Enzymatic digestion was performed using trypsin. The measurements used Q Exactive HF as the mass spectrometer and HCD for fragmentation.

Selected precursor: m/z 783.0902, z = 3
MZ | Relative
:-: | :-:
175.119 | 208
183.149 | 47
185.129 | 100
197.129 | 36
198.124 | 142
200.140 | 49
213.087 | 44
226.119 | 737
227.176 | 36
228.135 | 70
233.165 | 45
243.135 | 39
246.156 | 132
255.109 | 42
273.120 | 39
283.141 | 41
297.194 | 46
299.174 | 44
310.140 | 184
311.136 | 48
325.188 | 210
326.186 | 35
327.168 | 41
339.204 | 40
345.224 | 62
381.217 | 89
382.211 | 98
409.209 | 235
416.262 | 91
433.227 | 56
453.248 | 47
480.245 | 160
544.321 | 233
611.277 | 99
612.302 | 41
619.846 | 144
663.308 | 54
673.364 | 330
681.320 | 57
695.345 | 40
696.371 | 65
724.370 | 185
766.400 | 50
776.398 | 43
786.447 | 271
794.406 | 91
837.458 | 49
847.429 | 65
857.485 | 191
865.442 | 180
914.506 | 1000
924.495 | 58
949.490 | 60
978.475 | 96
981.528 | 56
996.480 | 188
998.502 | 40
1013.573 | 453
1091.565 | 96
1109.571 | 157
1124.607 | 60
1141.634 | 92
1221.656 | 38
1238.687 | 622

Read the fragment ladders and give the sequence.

The precursor at m/z 783.0902 with charge 3+ has a neutral mass of 2346.249 Da.

y series | from C-terminus | start H2O + H+ (19.018):
y1 175.119: +156.101 = R
y2 246.156: +71.037 = A
y3 345.224: +99.068 = V
y4 416.262: +71.038 = A
y5 544.321: +128.059 = Q
y6 673.364: +129.043 = E
y7 786.447: +113.083 = L/I
y8 857.485: +71.038 = A
y9 914.506: +57.021 = G
y10 1013.573: +99.067 = V
y11 1141.634: +128.061 = Q
y12 1238.687: +97.053 = P
Intact peptide (MH+) less the final y ion: 1108.57 = a gap that this step does not resolve

Here is the b series, read from the N-terminus and starting from a proton (1.007):
b2 185.129: +184.122 = tentatively A + L/I, order unknown
b 299.174: +114.045 = tentatively N, or G + G
b 794.406: +495.232 = a gap that this step does not resolve
b 865.442: +71.036 = A
b 996.480: +131.038 = M
b 1109.571: +113.091 = L/I

Reading, N- to C-terminus: {184.122}{114.045}{495.232}AMLPQVGALEQAVAR (unresolved stretches are given as masses). L = Leu or Ile.

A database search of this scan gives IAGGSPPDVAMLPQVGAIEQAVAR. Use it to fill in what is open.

IA accounts for the 184.122 gap (calc. 184.121).
GG accounts for the 114.045 gap (calc. 114.043).
SPPDV accounts for the 495.232 gap (calc. 495.233).
Calculated mass 2346.237 Da; observed 2346.249 Da.

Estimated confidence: secure, 99%
Fragment assignments: y9 = 914.506; int PQ = 226.119; y12 = 1238.687; y10 = 1013.573; y6 = 673.364; y7 = 786.447; int PPDV = 409.209; y5 = 544.321; int PQV = 325.188; y1 = 175.119; y8 = 857.485; b11 = 996.480; int PPD = 310.140; b10 = 865.442; int PPDVA = 480.245; b12 = 1109.571; y12++ = 619.846; int PQ-CO = 198.124; y2 = 246.156; b2 = 185.129; int PQVG = 382.211; b11-H2O = 978.475; b12-H2O = 1091.565; y11 = 1141.634; y4 = 416.262; b9 = 794.406; int QV = 228.135; b10-H2O = 847.429; y3 = 345.224; y11-NH3 = 1124.607; y18-NH3++ = 924.495; y19++ = 981.528; int QV-CO = 200.140; int PQVGA = 453.248; int PD = 213.087; b4 = 299.174; b9-H2O = 776.398; int LPQ = 339.204; int IE = 243.135; int AGGS = 273.120; y12-NH3 = 1221.656